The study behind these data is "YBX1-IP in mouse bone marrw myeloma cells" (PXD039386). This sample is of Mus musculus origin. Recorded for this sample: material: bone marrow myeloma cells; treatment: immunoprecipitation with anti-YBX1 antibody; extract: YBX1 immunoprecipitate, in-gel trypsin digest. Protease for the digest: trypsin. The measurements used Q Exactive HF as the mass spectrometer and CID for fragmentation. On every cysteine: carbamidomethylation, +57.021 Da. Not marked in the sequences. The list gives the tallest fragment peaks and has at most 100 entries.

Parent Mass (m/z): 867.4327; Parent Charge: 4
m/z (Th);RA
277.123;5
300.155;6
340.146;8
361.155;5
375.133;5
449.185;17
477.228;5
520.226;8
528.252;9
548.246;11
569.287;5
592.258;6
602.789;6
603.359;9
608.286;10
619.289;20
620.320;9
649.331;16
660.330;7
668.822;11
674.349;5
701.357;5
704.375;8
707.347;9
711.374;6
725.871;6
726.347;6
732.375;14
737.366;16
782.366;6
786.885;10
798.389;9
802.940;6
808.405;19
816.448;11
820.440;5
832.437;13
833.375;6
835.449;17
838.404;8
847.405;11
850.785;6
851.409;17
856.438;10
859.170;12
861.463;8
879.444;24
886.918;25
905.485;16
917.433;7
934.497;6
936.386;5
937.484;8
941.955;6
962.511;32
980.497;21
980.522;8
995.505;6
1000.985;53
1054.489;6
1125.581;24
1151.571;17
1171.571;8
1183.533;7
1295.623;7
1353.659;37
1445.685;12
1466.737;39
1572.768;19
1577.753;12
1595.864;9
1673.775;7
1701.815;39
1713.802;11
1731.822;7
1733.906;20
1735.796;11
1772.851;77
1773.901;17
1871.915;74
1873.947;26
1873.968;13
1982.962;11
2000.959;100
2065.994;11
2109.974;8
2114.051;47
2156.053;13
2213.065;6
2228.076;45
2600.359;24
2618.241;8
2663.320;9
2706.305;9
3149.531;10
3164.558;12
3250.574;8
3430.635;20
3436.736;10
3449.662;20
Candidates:
1. NSTPLHLAAGYNNLEVAEYLLEHGADVNAQDK, 90%
Molecular formula: C151H232N42O52 | Precursor error: +6.2 ppm | Intensity explained: 52% | Bond coverage: 15 of 31 | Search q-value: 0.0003 | From protein: Poly [ADP-ribose] polymerase tankyrase-1 (Tnks, Q6PFX9) | Residues: 830-861 | Order not shown by the fragments: N1-T3, P4-A9, Y19-L21, G24-D26, V27-K32
Assigned peaks: 300.16 int. EVA; 603.36 int. PLHLAA; 620.32 b12^2; 668.82 b13-17^2; 674.35 y6; 786.89 y14^2; 798.39 b15^2; 816.45 b8-18; 851.41 y15^2; 886.92 y16^2; 905.49 b9; 917.43 y9; 962.51 b10; 1000.99 y18^2; 1054.49 y10; 1125.58 b11; 1171.57 y21^2; 1183.53 y11; 1295.62 b24-17^2; 1353.66 b13; 1466.74 b14; 1572.77 y14; 1577.75 b15-18; 1701.82 y15; 1772.85 y16; 1871.92 y17; 1982.96 y18-18; 2000.96 y18; 2114.05 y19; 2228.08 y20; 3164.56 y29